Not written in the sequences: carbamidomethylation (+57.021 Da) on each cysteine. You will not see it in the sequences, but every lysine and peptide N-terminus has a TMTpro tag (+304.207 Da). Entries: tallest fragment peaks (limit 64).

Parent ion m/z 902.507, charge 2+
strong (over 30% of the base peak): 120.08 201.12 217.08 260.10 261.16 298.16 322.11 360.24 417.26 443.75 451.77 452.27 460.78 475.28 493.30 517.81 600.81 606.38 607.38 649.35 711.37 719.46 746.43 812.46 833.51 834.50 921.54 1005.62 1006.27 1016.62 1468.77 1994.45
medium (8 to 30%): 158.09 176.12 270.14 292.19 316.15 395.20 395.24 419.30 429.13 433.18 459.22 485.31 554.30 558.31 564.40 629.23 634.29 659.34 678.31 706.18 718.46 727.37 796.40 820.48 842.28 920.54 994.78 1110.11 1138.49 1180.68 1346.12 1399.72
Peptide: STLINSLFLTDLY (0.99)
Share of listed intensity explained: 16% | Neutral mass: 1802.999 Da | Specificity: one end was not made by the enzyme
Explained peaks: 120.08 imm F, 475.28 b2-H2O+, 493.30 b2+, 606.38 b3+, 719.46 b4+, 833.51 b5+, 920.54 b6+, 1180.68 b8+

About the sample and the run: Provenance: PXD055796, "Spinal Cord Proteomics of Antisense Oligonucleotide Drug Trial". The sample was taken from Homo sapiens. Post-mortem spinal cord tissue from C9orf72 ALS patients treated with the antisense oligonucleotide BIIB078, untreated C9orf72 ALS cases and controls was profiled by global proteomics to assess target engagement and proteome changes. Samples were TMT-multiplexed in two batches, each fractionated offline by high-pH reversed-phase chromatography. The sample: run type: fraction series; material: spinal cord tissue; extract: high-pH reversed-phase peptide fraction; fraction: 23. Cleavage enzyme: trypsin. MS/MS on Orbitrap Astral, fragmentation by HCD.